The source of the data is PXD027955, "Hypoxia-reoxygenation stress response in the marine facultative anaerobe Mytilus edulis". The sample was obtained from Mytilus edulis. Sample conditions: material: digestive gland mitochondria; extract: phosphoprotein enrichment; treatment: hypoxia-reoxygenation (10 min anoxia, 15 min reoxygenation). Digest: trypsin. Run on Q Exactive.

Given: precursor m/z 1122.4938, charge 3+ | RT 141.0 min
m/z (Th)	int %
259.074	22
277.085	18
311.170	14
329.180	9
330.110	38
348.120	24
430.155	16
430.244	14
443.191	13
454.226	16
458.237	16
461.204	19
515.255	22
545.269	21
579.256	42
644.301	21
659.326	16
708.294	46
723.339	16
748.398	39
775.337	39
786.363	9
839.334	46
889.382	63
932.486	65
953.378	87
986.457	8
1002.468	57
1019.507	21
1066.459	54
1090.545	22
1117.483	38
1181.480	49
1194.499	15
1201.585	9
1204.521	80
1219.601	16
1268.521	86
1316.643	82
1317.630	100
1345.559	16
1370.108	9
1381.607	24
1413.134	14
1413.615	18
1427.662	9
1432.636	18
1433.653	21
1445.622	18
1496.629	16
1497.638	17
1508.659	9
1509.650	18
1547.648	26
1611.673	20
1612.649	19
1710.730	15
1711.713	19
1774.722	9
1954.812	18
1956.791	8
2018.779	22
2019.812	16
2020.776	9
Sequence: GLGTFSLN[Deamidated]EDALKDEYDDLSDLNMEQM[Oxidation]ER (confidence 85%)
Modified residues: deamidation on N8 and oxidation on M27; Monoisotopic mass: 3364.4599 Da; Source protein: PGRMC1_2 (MEDL_12809, A0A8S3QME0); Position in protein: 118-146; Measured neutral mass: 3364.460 Da; Residues the ladder does not order: G1-T4, S6-L7, N8-K13, D14-E15, Q26-R29
Assignments: y4 = 579.256, y5 = 708.294, y6 = 839.334, y7 = 953.378, y8 = 1066.459, y9 = 1181.480, y10 = 1268.521, y11 = 1381.607, y12 = 1496.629, y13 = 1611.673, y14 = 1774.722, y16 = 2018.779, y22^2 = 1345.559, y24^2 = 1445.622, b4 = 329.180, y4-CH4SO = 515.255, y5-CH4SO = 644.301, y6-CH4SO = 775.337, y7-CH4SO = 889.382, y8-CH4SO = 1002.468, y10-CH4SO = 1204.521, y12-CH4SO = 1432.636, y14-CH4SO = 1710.730, y24-CH4SO^2 = 1413.615, b4-H2O = 311.170, b5-H2O = 458.237, b6-H2O = 545.269, b12-H2O = 1201.585, b14-NH3^2 = 723.339, y12+i = 1497.638